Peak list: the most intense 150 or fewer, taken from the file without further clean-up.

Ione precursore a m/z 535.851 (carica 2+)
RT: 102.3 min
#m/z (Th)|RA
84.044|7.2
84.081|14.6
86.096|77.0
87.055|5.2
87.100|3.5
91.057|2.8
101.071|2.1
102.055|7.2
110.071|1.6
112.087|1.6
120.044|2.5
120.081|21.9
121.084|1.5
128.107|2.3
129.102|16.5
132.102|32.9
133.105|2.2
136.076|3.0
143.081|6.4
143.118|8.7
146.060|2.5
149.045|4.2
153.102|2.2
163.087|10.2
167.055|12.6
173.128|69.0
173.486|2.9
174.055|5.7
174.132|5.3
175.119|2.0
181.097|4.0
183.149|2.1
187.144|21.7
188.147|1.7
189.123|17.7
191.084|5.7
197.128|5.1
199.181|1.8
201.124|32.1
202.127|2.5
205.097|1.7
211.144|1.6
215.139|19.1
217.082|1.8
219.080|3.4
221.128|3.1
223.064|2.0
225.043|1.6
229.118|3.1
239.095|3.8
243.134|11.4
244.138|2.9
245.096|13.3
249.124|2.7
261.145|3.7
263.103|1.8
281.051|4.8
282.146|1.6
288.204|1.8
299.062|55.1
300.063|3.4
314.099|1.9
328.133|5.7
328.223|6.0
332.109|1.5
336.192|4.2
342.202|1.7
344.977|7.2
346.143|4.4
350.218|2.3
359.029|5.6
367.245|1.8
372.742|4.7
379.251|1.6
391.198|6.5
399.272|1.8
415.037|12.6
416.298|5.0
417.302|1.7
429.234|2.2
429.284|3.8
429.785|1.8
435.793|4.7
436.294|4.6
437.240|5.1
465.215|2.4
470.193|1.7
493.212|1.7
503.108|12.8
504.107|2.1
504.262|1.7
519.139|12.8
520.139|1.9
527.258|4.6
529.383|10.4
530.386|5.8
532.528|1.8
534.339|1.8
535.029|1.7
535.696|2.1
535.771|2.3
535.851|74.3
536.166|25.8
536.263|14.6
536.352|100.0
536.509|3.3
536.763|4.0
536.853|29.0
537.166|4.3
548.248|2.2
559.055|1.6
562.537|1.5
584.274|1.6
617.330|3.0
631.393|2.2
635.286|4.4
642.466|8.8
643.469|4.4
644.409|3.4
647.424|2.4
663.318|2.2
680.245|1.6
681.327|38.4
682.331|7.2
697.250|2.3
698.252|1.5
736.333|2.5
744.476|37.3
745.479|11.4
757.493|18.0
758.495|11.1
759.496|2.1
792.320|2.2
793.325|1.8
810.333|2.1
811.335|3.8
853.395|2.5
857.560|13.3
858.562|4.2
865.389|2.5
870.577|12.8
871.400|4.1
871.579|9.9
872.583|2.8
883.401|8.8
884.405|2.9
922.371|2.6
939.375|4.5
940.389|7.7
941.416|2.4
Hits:
* SLLDILKRL: 0.99
Modifications: none
Intensity explained: 34%
Protein's organism: Homo sapiens
Measured neutral mass: 1069.687 Da
Order taken from the database: S1-L2
Peak labels:
- 84.081: K-NH3 immonium
- 86.096: L/I immonium
- 87.100: L/I immonium isotope
- 112.087: R-NH3 immonium
- 132.102: y1
- 133.105: y1 isotope
- 173.128: a2
- 174.132: a2 isotope
- 201.124: b2
- 202.127: b2 isotope
- 288.204: y2
- 342.202: internal LLD
- 379.251: y6++
- 399.272: y3-NH3
- 416.298: y3
- 417.302: y3 isotope
- 429.234: b4
- 435.793: y7++
- 436.294: y7++ isotope
- 529.383: y4
- 530.386: y4 isotope
- 535.851: precursor++
- 642.466: y5
- 643.469: y5 isotope
- 757.493: y6
- 758.495: y6 isotope
- 759.496: y6 2nd isotope
- 870.577: y7
- 871.579: y7 isotope
- 872.583: y7 2nd isotope
Probable co-eluting peptide: TLLPLRVFL (2+), giving b2 215.139, b3 328.223, y4 534.339, y5 647.424, y6 744.476, y7 857.560

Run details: The sample under study is from Homo sapiens. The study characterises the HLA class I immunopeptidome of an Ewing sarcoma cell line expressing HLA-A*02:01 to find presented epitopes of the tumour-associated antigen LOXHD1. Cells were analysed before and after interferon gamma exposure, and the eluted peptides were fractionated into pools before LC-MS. Experimental condition: run type: fraction series; strain: SK-N-MC expressing HLA-A*02:01; material: cells; health: Ewing sarcoma; treatment: interferon gamma; dose: 100 IU/mL; time: 24 h; extract: HLA class I peptides (bb7.2 immunoprecipitation); fraction: 10. Enzyme field: none; sample not digested. The mass spectrometer used was Orbitrap Fusion, with HCD as the fragmentation method.